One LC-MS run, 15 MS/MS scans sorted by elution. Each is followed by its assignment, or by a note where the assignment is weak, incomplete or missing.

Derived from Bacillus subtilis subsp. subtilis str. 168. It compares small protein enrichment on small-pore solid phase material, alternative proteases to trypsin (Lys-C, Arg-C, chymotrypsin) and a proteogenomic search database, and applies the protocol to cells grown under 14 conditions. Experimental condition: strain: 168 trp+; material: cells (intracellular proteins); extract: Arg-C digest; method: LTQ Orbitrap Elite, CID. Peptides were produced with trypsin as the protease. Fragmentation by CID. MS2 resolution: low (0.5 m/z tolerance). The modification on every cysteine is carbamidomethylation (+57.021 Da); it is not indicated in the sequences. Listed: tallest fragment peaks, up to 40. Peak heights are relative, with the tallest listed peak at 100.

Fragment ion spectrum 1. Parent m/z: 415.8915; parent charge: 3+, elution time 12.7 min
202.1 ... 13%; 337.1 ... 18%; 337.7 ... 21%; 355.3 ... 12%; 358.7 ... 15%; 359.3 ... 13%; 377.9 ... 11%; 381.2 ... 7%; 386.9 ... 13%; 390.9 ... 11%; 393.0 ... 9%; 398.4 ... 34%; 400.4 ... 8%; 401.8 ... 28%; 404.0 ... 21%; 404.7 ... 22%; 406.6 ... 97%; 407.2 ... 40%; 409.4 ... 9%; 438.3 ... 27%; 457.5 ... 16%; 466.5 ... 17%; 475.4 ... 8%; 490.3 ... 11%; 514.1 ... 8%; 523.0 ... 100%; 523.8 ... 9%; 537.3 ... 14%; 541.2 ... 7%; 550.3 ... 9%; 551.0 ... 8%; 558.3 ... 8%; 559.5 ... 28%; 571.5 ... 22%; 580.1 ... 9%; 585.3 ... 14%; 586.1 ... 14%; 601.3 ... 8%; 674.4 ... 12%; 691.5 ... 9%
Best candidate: SNLEKHVFGSK
Reliability: confident
Order not fixed by the main ion series: F8-S10
Explained peaks: 202.1 (b2), 337.7 (y6++), 355.3 (b6++), 401.8 (y7++), 404.7 (b7++), 438.3 (y4), 466.5 (y8++), 523.0 (y9++), 537.3 (y5), 541.2 (b10-H2O++), 550.3 (b10++), 580.1 (y10++), 674.4 (y6)

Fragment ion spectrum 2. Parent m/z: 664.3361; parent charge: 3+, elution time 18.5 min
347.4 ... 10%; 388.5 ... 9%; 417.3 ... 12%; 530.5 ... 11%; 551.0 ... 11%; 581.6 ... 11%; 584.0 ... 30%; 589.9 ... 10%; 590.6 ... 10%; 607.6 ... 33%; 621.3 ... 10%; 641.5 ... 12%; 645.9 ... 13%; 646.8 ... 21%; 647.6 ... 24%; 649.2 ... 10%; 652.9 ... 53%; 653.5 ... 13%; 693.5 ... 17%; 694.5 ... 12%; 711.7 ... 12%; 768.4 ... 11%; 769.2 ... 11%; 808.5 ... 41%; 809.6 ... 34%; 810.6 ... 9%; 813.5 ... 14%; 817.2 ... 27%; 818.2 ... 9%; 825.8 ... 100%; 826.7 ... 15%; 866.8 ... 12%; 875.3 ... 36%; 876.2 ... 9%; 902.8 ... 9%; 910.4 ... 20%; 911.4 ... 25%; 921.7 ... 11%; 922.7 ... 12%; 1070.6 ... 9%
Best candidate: GNAVNNKDQQ(deam)IDYLKNR
Reliability: possible
Other contenders: GNAVNNKDQ(deam)QIDYLKNR (possible)
Same sequence; the site is what is uncertain.
Explained peaks (top candidate): 347.4 (y5++), 417.3 (y3), 530.5 (y4), 551.0 (y13+++), 589.9 (y9++), 607.6 (y15+++), 647.6 (y10++), 693.5 (y5), 711.7 (y11++), 768.4 (y12++), 808.5 (y6), 813.5 (b8), 825.8 (y13++), 875.3 (y14++), 910.4 (y15++), 921.7 (y7), 1070.6 (b10)

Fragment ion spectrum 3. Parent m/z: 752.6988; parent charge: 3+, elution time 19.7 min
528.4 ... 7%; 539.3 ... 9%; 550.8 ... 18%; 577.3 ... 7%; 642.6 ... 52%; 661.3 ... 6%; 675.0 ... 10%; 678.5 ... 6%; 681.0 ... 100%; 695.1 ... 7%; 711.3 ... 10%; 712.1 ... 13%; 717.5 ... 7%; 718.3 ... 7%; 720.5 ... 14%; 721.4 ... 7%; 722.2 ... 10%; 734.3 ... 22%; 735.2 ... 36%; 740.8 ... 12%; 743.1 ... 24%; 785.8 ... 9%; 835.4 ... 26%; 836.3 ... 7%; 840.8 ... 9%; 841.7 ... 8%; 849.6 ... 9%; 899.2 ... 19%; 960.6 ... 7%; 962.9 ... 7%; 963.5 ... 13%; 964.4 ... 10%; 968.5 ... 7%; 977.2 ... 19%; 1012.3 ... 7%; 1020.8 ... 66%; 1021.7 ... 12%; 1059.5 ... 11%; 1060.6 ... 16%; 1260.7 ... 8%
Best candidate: SEN(deam)GAVQKIVEHKDASEEER
Reliability: probable
Order not fixed by the main ion series: S1-E2, G4-A5, K8-E11, A15-E18, E19-R20
Explained peaks: 550.8 (y9++), 642.6 (y17+++), 681.0 (y18+++), 711.3 (b13++), 720.5 (y6), 785.8 (y13++), 835.4 (y7), 836.3 (y7 isotope), 849.6 (y14++), 899.2 (y15++), 963.5 (y8), 964.4 (y8 isotope), 977.2 (b18++), 1020.8 (y18++)

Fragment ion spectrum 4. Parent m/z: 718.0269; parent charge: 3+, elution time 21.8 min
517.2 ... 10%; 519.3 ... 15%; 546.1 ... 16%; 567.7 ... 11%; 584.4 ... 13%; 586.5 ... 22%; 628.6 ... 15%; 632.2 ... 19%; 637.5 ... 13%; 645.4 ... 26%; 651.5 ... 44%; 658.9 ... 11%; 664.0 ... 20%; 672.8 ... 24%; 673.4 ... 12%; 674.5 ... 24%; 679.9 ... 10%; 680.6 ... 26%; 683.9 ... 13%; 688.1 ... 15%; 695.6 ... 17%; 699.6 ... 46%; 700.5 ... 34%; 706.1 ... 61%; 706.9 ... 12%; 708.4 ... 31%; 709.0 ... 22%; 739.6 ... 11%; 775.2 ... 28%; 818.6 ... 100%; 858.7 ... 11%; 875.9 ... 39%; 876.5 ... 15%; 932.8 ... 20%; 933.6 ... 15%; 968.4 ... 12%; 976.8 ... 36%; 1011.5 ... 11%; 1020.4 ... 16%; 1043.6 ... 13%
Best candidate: LSSNN(deam)SASQKNMEKLSSGLR
Reliability: likely
Other contenders: LSSN(deam)NSASQKNMEKLSSGLR (unlikely); LSSNNSASQ(deam)KNMEKLSSGLR (unlikely); LSSNNSASQKN(deam)MEKLSSGLR (unlikely)
Same sequence; the site is what is uncertain.
Explained peaks (top candidate): 519.3 (y5), 546.1 (y15+++), 567.7 (y10++), 584.4 (y16+++), 632.2 (y6 or b12++), 651.5 (y18+++), 739.6 (y13++), 818.6 (y15++), 875.9 (y16++), 932.8 (b18++ or y17++), 976.8 (y18++), 1020.4 (y9)

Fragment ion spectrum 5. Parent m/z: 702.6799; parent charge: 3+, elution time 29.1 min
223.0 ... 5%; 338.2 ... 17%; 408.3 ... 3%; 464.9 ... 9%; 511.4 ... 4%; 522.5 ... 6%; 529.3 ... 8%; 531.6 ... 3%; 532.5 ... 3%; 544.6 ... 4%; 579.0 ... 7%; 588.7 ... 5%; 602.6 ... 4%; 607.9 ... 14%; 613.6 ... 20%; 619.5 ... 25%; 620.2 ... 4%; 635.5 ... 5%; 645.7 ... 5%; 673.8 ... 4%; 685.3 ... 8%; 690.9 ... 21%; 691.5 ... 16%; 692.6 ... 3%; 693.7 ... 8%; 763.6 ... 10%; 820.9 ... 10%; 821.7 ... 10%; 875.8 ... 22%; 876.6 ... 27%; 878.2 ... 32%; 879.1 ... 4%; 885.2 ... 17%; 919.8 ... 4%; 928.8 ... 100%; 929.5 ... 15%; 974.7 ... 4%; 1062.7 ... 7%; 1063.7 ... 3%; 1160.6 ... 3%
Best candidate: SYTNDQQILDLPHKDYR
Reliability: confident
Order not fixed by the main ion series: D5-Q7, P12-D15, Y16-R17
Explained peaks: 223.0 (a2), 338.2 (y2), 408.3 (y6++), 464.9 (y7++), 522.5 (y8++), 532.5 (b9++), 579.0 (y9++), 613.6 (y15-H2O+++), 619.5 (y15+++), 635.5 (y10++), 673.8 (y16+++), 763.6 (y12++ or b13++), 820.9 (y13++), 875.8 (b15-H2O++), 878.2 (y14++), 885.2 (b15++), 928.8 (y15++), 1160.6 (b10-H2O)

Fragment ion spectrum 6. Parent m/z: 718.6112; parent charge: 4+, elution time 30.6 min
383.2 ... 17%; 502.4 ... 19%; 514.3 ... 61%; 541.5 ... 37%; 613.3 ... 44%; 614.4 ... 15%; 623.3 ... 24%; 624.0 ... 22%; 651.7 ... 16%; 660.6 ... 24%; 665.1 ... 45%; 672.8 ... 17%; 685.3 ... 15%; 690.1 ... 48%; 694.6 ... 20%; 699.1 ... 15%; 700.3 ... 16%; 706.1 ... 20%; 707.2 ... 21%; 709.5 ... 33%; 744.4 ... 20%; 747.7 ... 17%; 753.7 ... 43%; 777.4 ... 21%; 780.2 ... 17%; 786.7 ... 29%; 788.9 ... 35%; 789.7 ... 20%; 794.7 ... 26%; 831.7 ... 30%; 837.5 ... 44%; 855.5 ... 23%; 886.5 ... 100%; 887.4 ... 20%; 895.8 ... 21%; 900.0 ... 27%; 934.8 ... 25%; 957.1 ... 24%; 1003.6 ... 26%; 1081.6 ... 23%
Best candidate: DVFKERLDYQHTEKPEELVMHAR selected as M+1
Reliability: probable
Other contenders: DVFKERLDYQ(deam)HTEKPEELVMHAR (unlikely)
The 1 Da shift has two readings: isotope or deamidation.
Order not fixed by the main ion series: D1-K4, E5-D8, Y9-Q10, H11-E13, P15-E16, E17-L18, H21-R23
Explained peaks (top candidate): 383.2 (y3), 502.4 (b8++), 514.3 (y4), 541.5 (y9++), 613.3 (y5), 614.4 (y5 isotope), 672.8 (b16+++), 753.7 (b18+++), 786.7 (b19+++), 788.9 (y13++), 794.7 (y19+++), 831.7 (b13++), 837.5 (y20+++ or y7-H2O), 855.5 (y7), 886.5 (y21+++ or b14-H2O++), 895.8 (b14++), 934.8 (y15++), 1003.6 (b8), 1081.6 (y9)

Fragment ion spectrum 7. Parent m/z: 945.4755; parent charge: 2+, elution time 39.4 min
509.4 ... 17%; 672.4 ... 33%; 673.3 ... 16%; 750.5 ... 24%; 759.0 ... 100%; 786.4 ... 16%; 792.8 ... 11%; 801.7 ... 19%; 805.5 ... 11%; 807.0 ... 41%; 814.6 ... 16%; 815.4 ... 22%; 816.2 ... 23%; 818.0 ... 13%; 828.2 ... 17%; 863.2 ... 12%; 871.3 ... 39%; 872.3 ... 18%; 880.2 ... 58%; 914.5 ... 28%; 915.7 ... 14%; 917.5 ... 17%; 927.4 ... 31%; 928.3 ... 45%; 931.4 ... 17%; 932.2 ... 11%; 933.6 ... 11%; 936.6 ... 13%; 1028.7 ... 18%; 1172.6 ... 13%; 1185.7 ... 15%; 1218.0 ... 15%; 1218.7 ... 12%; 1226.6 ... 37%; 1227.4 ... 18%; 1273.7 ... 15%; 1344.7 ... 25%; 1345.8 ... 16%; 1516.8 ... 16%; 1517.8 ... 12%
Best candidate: PKVALYNQNGSTAGDIEL
Reliability: confident
Order not fixed by the main ion series: P1-L5, G14-D15
Explained peaks: 509.4 (b5), 672.4 (b6), 673.3 (b6 isotope), 759.0 (b15++), 786.4 (b7), 805.5 (y8), 815.4 (b16++), 880.2 (b17++), 914.5 (b8), 915.7 (b8 isotope), 936.6 (precursor-H2O++), 1028.7 (b9), 1172.6 (b11), 1273.7 (b12), 1344.7 (b13), 1345.8 (b13 isotope), 1516.8 (b15), 1517.8 (b15 isotope)

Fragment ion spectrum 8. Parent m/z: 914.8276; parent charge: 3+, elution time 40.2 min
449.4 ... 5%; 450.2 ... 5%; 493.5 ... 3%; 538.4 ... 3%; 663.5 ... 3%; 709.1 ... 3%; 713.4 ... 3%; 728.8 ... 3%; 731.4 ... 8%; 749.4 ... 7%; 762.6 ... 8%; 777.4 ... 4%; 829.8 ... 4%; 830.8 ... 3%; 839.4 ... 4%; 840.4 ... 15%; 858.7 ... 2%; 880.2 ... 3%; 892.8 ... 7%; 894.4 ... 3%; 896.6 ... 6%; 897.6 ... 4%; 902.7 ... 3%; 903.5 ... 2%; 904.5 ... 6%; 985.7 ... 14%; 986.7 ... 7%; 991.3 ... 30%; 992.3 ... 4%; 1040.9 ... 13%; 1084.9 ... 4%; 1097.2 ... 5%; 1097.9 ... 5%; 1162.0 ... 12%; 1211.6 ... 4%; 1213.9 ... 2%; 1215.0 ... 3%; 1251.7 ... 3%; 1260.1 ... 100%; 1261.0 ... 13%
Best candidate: SHPVEIVPEEGIEIEVPSQTKVVVK
Reliability: probable
Order not fixed by the main ion series: S1-H2, P8-I12, P17-K25
Explained peaks: 493.5 (y9++), 663.5 (b6), 709.1 (b13++), 728.8 (y13++), 762.6 (b7), 840.4 (y23+++), 985.7 (y9), 986.7 (y9 isotope), 991.3 (y18++), 1040.9 (y19++), 1084.9 (y10), 1097.2 (y20++), 1162.0 (y21++), 1211.6 (y22++), 1213.9 (y11), 1260.1 (y23++)

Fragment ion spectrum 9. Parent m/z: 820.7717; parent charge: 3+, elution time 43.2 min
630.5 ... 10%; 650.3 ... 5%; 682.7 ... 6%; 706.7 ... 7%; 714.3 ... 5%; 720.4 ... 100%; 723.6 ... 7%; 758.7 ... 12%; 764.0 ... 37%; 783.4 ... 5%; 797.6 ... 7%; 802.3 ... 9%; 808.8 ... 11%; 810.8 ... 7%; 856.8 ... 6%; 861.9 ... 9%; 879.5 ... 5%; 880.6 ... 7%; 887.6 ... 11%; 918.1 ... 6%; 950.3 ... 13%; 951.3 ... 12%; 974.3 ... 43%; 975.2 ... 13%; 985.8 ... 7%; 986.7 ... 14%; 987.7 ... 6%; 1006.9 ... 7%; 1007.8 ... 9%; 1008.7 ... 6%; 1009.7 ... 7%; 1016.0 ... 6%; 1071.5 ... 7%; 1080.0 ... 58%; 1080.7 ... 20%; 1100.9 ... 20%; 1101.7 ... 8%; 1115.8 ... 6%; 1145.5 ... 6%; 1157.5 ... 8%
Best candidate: GLMPN(deam)PKTGTVTFEVEKAIGEIK
Reliability: likely
Other contenders: GLMPNPKTGTVTFEVEKAIGEIK selected as M+1 (unlikely)
The 1 Da shift has two readings: isotope or deamidation.
Explained peaks (top candidate): 630.5 (y6), 720.4 (y20+++), 758.7 (y7), 802.3 (y15-H2O++ or y22+++), 861.9 (y16++), 879.5 (b9-H2O), 880.6 (b9-NH3), 887.6 (y8), 974.3 (y18++), 986.7 (y9), 987.7 (y9 isotope), 1080.0 (y20++), 1115.8 (y10)

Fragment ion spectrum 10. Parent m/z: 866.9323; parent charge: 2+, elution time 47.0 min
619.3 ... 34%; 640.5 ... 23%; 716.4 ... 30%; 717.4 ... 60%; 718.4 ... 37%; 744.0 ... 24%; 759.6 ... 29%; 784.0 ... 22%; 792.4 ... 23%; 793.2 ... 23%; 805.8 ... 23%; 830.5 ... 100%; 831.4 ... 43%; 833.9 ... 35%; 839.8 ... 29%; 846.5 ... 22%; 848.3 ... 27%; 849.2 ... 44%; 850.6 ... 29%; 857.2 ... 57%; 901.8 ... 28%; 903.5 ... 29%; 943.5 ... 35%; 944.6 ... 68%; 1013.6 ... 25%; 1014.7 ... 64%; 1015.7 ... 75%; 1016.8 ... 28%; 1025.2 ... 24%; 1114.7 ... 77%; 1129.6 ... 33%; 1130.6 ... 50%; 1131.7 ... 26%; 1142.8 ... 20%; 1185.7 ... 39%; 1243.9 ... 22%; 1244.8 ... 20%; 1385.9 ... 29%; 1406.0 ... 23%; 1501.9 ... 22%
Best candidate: MNKTELINAVAEASEL
Reliability: confident
Order not fixed by the main ion series: M1-E5, E12-A13, S14-L16
Explained peaks: 619.3 (y6), 717.4 (b6), 830.5 (b7), 831.4 (b7 isotope), 903.5 (y9), 944.6 (b8), 1015.7 (b9), 1016.8 (b9 isotope), 1114.7 (b10), 1129.6 (y11), 1185.7 (b11), 1385.9 (b13)

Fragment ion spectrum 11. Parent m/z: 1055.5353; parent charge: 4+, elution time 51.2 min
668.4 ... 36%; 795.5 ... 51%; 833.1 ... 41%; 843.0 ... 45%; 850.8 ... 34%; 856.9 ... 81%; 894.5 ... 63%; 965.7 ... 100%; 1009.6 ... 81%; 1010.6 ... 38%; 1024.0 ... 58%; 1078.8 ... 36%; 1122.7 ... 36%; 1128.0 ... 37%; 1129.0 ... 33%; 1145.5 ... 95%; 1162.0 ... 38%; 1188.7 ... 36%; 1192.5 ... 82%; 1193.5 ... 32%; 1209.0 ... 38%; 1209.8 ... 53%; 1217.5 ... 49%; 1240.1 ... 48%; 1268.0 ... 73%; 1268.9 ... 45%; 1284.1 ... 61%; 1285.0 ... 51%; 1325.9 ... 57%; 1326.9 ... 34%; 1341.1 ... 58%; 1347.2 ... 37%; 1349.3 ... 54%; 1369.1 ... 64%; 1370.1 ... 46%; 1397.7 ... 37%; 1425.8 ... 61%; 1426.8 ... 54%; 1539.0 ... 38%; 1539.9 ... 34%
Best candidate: KNQLINEFKTHESDTGSPEVQIAILTDSIN(deam)NLNEHLR
Reliability: unlikely
Other contenders: KNQLINEFKTHESDTGSPEVQIAILTDSINN(deam)LNEHLR (unlikely); KNQLINEFKTHESDTGSPEVQIAILTDSINNLNEHLR selected as M+1 (unlikely); KNQLINEFKTHESDTGSPEVQ(deam)IAILTDSINNLNEHLR (unlikely)
The 1 Da shift has two readings: isotope or deamidation.
Explained peaks (top candidate): 668.4 (y5), 833.1 (b22+++), 843.0 (b14++), 894.5 (b24+++), 965.7 (b17++ or b26+++), 1078.8 (b19++), 1128.0 (b20++), 1145.5 (y20++), 1192.5 (b21++), 1217.5 (y22++), 1268.0 (y23++), 1284.1 (b23++), 1325.9 (y24++), 1341.1 (b24++), 1349.3 (b36+++), 1369.1 (y25++), 1397.7 (b25++)

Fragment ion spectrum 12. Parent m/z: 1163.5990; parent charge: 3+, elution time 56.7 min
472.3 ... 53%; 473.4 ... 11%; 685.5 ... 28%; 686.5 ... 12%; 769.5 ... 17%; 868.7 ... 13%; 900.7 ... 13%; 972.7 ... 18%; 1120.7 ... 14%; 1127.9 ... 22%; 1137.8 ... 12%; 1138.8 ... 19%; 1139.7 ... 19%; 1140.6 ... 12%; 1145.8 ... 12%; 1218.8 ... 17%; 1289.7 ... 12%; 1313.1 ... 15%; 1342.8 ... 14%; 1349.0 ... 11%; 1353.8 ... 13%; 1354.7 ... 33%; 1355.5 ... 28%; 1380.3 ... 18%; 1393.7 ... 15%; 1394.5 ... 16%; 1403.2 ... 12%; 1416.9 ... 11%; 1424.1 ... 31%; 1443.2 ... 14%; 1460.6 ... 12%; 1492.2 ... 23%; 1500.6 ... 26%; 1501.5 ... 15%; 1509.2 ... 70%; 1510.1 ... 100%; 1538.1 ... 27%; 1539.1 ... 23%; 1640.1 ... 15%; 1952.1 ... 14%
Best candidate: ANPSLLDKVTVEYYGAQTPLNQLSSINVPEAR selected as M+1
Reliability: unlikely
Other contenders: AN(deam)PSLLDKVTVEYYGAQTPLNQLSSINVPEAR (unlikely); ANPSLLDKVTVEYYGAQ(deam)TPLNQLSSINVPEAR (unlikely); ANPSLLDKVTVEYYGAQTPLNQ(deam)LSSINVPEAR (unlikely)
Explained peaks (top candidate): 472.3 (y4), 473.4 (y4 isotope), 685.5 (y6), 686.5 (y6 isotope), 769.5 (y14++), 868.7 (y8-NH3), 972.7 (y9), 1138.8 (b11), 1509.2 (b28++), 1538.1 (y14), 1539.1 (y14 isotope)

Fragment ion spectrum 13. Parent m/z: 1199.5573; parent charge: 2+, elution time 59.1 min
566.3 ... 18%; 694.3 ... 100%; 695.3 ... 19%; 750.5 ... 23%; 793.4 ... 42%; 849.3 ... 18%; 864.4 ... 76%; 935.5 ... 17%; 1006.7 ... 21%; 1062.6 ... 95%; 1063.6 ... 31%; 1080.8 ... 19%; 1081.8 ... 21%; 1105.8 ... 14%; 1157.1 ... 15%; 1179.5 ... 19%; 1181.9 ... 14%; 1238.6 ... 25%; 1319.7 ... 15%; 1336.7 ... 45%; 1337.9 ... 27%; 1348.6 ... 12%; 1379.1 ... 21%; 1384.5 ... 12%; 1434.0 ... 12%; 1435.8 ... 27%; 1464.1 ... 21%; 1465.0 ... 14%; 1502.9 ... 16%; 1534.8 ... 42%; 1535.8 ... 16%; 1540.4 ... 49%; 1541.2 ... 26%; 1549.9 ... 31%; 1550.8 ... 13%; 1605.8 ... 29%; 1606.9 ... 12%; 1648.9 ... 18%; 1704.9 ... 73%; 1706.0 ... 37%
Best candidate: (+26)-DGFYQIVNVQSDAAAVQEFDR
Reliability: probable
Order not fixed by the main ion series: D1-I6, Q10-D12, E18-R21
Explained peaks: 566.3 (y4), 694.3 (y5), 695.3 (y5 isotope), 750.5 (b6), 793.4 (y6), 864.4 (y7), 935.5 (y8), 1006.7 (y9), 1062.6 (b9), 1063.6 (b9 isotope), 1319.7 (y12-NH3), 1336.7 (y12), 1337.9 (y12 isotope), 1435.8 (y13), 1534.8 (b14), 1535.8 (b14 isotope), 1549.9 (y14), 1550.8 (y14 isotope), 1605.8 (b15), 1606.9 (b15 isotope), 1648.9 (y15), 1704.9 (b16), 1706.0 (b16 isotope)

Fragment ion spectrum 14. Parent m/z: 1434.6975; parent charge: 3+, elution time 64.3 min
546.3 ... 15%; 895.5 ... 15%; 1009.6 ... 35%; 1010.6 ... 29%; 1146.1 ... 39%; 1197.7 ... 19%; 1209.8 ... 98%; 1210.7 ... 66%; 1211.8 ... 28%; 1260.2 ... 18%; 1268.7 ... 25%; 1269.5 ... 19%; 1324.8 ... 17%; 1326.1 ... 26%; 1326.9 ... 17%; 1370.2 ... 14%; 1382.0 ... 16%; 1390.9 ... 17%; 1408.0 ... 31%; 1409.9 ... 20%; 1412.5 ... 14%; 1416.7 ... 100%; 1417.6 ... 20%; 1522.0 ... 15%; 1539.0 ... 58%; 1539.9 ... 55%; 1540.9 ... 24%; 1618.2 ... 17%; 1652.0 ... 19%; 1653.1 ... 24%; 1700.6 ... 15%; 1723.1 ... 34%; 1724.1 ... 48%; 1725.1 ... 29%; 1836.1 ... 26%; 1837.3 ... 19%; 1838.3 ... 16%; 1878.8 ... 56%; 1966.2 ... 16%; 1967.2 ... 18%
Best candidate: VRELVVQAGN(deam)TGTQDKATDLQ(deam)SIQDEISALTDEIDGISNR
Reliability: unlikely
Other contenders: VRELVVQAGN(deam)TGTQDKATDLQSIQ(deam)DEISALTDEIDGISNR (unlikely); VRELVVQAGN(deam)TGTQ(deam)DKATDLQSIQDEISALTDEIDGISNR (unlikely)
Same sequence; the site is what is uncertain.
Explained peaks (top candidate): 546.3 (y5), 895.5 (b8), 1197.7 (a12), 1390.9 (y13), 1539.0 (y28++), 1618.2 (y30++), 1700.6 (b32++), 1878.8 (b35++)

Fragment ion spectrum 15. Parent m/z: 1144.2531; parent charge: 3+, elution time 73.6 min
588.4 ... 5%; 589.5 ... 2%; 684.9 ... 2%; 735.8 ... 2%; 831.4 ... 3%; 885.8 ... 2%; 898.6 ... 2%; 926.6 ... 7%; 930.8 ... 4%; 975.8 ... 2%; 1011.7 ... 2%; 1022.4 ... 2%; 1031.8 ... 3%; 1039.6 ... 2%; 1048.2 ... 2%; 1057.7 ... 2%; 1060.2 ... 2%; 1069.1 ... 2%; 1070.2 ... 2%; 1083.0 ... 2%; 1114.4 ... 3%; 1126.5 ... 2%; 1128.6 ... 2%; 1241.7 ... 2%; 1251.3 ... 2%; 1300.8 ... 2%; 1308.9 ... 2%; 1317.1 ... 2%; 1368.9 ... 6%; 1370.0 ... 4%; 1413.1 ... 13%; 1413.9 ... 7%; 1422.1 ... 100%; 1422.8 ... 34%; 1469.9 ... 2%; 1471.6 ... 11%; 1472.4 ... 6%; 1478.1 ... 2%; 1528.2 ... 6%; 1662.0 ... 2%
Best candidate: FDILVPITEFDRDVWN(deam)TPNNIVNQLSELK
Reliability: possible
Explained peaks: 588.4 (b5), 926.6 (y16-H2O++), 930.8 (y8), 1251.3 (b21++), 1300.8 (b22++), 1368.9 (y12), 1370.0 (y12 isotope), 1413.1 (b24-H2O++), 1422.1 (b24++), 1469.9 (y13), 1471.6 (y25++)